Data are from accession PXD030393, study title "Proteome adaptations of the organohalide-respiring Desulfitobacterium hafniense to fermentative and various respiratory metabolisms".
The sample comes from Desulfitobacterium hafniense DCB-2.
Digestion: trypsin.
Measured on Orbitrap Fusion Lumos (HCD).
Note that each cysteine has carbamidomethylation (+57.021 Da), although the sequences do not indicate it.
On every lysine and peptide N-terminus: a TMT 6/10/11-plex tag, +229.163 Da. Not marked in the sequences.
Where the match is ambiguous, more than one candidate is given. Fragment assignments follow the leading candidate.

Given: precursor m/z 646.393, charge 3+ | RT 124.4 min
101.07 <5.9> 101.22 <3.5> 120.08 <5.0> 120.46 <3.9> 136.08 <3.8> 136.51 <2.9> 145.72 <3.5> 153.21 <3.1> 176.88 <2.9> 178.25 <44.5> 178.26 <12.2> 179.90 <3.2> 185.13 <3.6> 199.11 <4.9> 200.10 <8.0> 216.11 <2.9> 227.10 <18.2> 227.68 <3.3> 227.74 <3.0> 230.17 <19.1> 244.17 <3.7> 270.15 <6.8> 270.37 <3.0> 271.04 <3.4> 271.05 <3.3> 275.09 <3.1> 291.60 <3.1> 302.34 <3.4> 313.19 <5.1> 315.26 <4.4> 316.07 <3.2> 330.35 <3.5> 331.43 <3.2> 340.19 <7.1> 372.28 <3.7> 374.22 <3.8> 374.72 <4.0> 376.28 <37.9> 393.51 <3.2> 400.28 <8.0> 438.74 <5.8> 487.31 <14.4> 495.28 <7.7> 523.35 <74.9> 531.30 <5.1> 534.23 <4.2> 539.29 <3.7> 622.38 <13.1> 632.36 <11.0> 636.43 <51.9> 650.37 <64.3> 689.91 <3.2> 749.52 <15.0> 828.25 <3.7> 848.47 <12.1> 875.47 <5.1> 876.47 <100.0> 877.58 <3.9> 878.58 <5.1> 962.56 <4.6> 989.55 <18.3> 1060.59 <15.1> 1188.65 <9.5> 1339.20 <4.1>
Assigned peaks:
ion	m/z
b6	876.47
y2	523.35
b4	650.37
y3	636.43
y1	376.28
cleaved tag	230.17
b7	989.55
internal-PE	227.10
b8	1060.59
y4	749.52
b3	487.31
a4	622.38
a6	848.47
b4-H2O	632.36
b9	1188.65
internal-AQ	200.10
b2	400.28
internal-PEL	340.19
imm(Q)	101.07
internal-LAQ	313.19
imm(F)	120.08
internal-PE-CO	199.11
y5	877.58
imm(Y)	136.08
internal-PELAQ	539.29
a2	372.28
internal-LA	185.13
Top hit: GISYPELAQLIFK
Certainty: confident
Chemical formula: C87[13C]8H151N17[15N]2O23
Calculated mass: 1936.1439 Da
Explained intensity: 74%
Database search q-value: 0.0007
Source protein: Threonine synthase (Dhaf_3053, B8G015)
Location: 45-57
Taxon: Desulfitobacterium hafniense
Precursor neutral mass: 1936.157 Da